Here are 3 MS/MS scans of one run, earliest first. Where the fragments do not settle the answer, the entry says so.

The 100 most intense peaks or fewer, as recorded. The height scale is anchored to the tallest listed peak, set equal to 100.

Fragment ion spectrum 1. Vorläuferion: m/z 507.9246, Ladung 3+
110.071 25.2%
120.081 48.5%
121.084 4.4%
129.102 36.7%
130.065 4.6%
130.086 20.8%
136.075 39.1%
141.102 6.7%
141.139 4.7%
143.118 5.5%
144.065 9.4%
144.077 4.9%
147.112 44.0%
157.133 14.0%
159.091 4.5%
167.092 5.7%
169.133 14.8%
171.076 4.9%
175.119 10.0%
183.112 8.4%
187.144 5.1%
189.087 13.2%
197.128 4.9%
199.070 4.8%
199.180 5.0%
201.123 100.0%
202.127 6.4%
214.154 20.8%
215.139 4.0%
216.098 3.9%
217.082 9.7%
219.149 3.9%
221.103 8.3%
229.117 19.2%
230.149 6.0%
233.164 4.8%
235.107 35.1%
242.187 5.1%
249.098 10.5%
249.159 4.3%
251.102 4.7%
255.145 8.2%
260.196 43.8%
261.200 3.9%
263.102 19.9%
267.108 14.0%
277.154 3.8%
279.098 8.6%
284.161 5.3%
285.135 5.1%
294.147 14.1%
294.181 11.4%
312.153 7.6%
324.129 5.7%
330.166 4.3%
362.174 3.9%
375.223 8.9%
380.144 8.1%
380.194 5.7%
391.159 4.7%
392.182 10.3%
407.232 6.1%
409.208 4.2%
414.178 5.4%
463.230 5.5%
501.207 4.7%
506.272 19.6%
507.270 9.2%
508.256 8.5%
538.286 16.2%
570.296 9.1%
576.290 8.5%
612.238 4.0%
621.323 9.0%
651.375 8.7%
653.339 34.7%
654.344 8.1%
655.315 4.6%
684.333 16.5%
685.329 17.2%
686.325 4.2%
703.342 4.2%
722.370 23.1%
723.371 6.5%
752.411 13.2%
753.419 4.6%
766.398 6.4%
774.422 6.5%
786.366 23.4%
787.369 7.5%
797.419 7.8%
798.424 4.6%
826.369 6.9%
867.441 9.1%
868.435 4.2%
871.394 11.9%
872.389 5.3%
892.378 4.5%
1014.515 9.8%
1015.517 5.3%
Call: [+57.0215]-ALEHFTDLYDIK
Probability correct: 0.70
Other contenders: none found
Peaks accounted for: 110.071 = imm(H) | 120.081 = imm(F) | 121.084 = imm(F) isotope | 129.102 = y1-H2O | 130.086 = y1-NH3 | 136.075 = imm(Y) | 147.112 = y1 | 214.154 = a2 | 242.187 = y2-H2O | 260.196 = y2 | 261.200 = y2 isotope | 312.153 = internal TDL-H2O | 330.166 = internal TDL | 375.223 = y3 | 380.194 = internal LEH | 392.182 = internal DLY | 414.178 = internal EHF | 501.207 = internal HFTD | 538.286 = y4 | 576.290 = y9(2+) | 651.375 = y5 | 655.315 = b5 | 766.398 = y6 | 867.441 = y7 | 871.394 = b7 | 1014.515 = y8 | 1015.517 = y8 isotope

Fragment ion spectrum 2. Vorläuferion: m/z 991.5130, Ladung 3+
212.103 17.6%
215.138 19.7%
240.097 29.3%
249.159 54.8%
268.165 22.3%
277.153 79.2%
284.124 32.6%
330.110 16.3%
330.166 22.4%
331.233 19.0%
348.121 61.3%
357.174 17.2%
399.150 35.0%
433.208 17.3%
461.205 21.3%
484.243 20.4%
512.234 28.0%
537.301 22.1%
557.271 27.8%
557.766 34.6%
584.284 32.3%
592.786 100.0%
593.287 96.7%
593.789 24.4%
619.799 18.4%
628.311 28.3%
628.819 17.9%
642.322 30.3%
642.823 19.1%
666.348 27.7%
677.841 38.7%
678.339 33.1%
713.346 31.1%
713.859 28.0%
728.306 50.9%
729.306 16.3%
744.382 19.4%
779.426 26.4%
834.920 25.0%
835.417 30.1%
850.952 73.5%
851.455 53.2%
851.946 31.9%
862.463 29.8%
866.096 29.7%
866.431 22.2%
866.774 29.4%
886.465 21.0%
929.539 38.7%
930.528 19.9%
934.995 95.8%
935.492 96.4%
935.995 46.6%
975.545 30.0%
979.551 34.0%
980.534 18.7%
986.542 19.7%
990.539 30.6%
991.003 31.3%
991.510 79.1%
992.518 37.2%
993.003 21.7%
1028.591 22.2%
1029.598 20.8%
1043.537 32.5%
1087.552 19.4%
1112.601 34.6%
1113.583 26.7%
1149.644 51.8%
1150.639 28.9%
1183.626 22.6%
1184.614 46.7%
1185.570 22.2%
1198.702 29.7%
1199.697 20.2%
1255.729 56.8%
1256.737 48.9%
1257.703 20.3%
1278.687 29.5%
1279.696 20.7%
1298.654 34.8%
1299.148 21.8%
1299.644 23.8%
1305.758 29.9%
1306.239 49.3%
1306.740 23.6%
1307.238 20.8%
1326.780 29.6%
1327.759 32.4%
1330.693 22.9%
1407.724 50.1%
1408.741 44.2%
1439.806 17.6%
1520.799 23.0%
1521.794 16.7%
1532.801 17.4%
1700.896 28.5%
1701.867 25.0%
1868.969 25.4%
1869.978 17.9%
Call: GPGAAAVAAAGSFWGPARLPSRLGC[+57.0215]LGM[+15.9949]TR at M+1
Probability correct: 0.25
Other contenders: none found
Peaks accounted for: 212.103 = b3 | 666.348 = b9 | 850.952 = y15(2+) | 851.455 = y15(2+) isotope | 1532.801 = y13 | 1700.896 = y15

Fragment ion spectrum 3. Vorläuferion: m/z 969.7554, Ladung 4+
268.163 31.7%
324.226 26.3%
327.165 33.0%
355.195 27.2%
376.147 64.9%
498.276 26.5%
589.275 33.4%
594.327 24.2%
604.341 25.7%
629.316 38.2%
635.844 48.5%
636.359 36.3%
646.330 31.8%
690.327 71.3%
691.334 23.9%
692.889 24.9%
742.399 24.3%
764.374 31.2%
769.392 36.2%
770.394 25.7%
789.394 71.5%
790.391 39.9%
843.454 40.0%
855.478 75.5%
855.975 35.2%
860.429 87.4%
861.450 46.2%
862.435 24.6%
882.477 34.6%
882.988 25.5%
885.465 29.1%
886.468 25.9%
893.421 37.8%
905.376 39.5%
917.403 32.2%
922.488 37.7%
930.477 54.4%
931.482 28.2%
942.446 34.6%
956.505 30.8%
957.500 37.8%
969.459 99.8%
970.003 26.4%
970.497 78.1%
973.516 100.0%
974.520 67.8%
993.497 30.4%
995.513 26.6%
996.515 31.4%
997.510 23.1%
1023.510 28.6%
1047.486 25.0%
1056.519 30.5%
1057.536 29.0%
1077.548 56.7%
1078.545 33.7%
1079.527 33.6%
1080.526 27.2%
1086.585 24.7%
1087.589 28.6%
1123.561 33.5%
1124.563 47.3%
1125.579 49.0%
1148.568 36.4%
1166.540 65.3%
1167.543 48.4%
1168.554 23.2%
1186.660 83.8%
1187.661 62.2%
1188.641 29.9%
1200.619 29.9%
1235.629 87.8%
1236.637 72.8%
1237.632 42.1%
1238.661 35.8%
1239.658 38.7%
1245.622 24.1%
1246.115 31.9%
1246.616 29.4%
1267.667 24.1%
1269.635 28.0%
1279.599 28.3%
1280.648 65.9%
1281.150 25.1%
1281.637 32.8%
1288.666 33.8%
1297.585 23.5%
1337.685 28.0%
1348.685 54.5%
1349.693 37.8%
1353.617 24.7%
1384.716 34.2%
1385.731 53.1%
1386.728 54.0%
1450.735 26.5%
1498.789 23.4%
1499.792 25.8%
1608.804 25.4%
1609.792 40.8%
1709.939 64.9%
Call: FSPLTANLMN[+0.9840]LLAENGRLGNTQGIISAFSTIMSVHR at M+1
Probability correct: 0.30
Other contenders: FSPLTANLMNLLAEN[+0.9840]GRLGNTQGIISAFSTIMSVHR at M+1, 0.20; FSPLTAN[+0.9840]LMNLLAENGRLGNTQGIISAFSTIMSVHR at M+1, 0.20; FSPLTANLMNLLAENGRLGNTQGIISAFSTIMSVHR at M+2, 0.10
The 1 Da shift has two readings: isotope or deamidation.
Peaks accounted for, taking the likeliest candidate: 498.276 = y4 | 629.316 = y5 | 742.399 = y6 | 843.454 = y7 | 922.488 = b17(2+) | 930.477 = y8 | 931.482 = y8 isotope | 957.500 = b9-H2O | 1077.548 = y9 | 1078.545 = y9 isotope | 1148.568 = y10 | 1235.629 = y11 | 1236.637 = y11 isotope | 1237.632 = y11 2nd isotope | 1348.685 = y12 | 1349.693 = y12 isotope | 1384.716 = y26-NH3(2+) | 1450.735 = y27(2+) | 1498.789 = b14-H2O | 1499.792 = b14-H2O isotope

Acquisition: The biological material was derived from Mus musculus. Sample conditions: genotype: wild type. Protease for the digest: trypsin. Spectra were recorded on Q Exactive Plus using HCD fragmentation.